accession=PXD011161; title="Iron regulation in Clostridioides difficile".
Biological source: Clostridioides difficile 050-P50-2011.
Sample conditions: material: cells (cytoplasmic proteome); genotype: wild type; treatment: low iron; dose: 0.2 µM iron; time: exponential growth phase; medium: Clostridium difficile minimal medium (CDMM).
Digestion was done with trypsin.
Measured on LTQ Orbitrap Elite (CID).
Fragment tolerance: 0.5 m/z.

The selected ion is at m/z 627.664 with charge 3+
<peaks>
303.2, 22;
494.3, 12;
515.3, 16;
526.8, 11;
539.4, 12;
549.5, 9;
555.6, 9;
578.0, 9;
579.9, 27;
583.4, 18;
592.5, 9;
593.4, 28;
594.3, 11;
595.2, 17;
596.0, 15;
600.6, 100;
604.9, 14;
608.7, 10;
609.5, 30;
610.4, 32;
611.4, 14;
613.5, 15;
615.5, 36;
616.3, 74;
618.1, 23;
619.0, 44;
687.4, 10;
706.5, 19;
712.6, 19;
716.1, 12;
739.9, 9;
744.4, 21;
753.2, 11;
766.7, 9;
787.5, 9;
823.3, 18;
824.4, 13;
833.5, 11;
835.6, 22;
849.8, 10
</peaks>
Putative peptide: QSLEQAM[Oxidation]KNEIVFTVK [very likely]
Formula: C82H137N21O27S
Calculated monoisotopic mass: 1879.9713 Da
Share of listed intensity explained: 16%
Cleavages seen: 7 of 15
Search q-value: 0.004
Neutral mass: 1879.970 Da
Order not shown by the fragments: Q1-S2, L3-E4, Q5-M7, K8-N9, F13-K16
Matched peaks:
  494.3 y4
  593.4 y5
  706.5 y6
  835.6 y7
  539.4 y9++
  712.6 y12++
  833.5 y14++
  594.3 y5 isotope